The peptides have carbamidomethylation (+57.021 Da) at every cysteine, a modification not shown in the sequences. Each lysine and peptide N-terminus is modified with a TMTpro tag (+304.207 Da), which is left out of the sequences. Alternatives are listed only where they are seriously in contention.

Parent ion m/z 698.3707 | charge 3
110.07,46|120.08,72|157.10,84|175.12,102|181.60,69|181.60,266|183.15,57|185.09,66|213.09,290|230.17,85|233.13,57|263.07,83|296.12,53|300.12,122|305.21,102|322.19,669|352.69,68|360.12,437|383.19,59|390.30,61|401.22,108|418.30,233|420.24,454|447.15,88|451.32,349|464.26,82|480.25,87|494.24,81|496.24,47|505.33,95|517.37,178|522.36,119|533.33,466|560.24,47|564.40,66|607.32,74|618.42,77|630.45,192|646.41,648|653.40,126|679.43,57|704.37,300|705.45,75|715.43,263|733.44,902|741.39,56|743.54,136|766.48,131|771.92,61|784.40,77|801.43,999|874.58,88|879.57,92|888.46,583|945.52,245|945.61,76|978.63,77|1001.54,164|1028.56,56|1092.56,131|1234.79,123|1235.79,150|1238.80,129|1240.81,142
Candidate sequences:
* DILSPDM[+15.9949]ISPPLGDFR (confidence 99%)
Molecular formula: C87[13C]7H150N20[15N]2O29S
Calculated monoisotopic mass: 2092.0835 Da
Error: +3.2 ppm
Bonds covered: 13 of 15
Protein match: Cdc42 effector protein 3 (Cdc42ep3, Q9CQC5)
Annotated peaks:
  120.08 immonium F
  157.10 int SP-CO
  175.12 y1
  185.09 int SP
  213.09 int PD
  263.07 int DM[+15.9949]
  300.12 int SPD
  305.21 tag ion
  322.19 y2
  352.69 y6^2
  360.12 int PDM[+15.9949]
  383.19 int PLGD
  401.22 y7^2
  420.24 b1
  447.15 int SPDM[+15.9949]
  480.25 int PPLGD
  494.24 y4
  505.33 a2
  533.33 b2
  560.24 int PDM[+15.9949]IS
  607.32 y5
  618.42 a3
  646.41 b3
  704.37 y6
  705.45 a4
  715.43 b4-H2O
  733.44 b4
  784.40 y7-NH3
  801.43 y7
  888.46 y8
  945.52 b6
  1001.54 y9
  1028.56 b7-CH4SO
  1092.56 b7

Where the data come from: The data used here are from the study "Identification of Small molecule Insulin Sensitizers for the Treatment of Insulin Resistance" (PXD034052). Species sampled: Mus musculus. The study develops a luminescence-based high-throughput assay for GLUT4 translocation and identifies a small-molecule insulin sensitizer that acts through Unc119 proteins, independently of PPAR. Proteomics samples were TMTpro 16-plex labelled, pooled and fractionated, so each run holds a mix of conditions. The sample: multiplex: pooled TMTpro-16plex channels of mixed experimental conditions. Proteins were proteolysed with trypsin. Fragmentation was carried out by HCD, with Orbitrap Eclipse as the instrument.